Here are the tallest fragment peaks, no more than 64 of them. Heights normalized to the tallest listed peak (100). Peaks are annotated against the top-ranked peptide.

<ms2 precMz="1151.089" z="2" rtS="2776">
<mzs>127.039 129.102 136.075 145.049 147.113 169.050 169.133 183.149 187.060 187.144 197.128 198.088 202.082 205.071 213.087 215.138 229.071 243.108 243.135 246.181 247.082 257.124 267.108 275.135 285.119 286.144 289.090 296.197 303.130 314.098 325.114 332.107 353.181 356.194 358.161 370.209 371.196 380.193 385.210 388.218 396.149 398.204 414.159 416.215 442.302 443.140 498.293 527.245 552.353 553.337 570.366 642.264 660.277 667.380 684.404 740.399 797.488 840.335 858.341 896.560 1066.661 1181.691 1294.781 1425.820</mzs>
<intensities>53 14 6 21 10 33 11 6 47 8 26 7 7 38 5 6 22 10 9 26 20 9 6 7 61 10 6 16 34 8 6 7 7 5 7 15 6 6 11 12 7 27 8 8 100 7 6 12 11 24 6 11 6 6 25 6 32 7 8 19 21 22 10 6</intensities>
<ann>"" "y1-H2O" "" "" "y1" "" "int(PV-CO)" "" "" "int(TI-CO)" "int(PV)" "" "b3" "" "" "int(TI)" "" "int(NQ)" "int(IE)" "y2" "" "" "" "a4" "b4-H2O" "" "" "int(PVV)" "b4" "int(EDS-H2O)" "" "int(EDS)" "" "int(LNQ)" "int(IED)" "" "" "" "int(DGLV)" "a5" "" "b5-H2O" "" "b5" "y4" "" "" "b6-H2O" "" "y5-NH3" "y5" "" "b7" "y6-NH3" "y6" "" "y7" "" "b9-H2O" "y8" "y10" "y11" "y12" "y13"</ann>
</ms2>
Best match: SGGTIEDSEMIDGLVLNQPVVK 0.99
Bonds covered: 15 of 21
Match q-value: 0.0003

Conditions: Conditions of this sample: organism: Alternaria alternata; material: resting conidia. Digestion protease: trypsin. Which instrument? Q Exactive.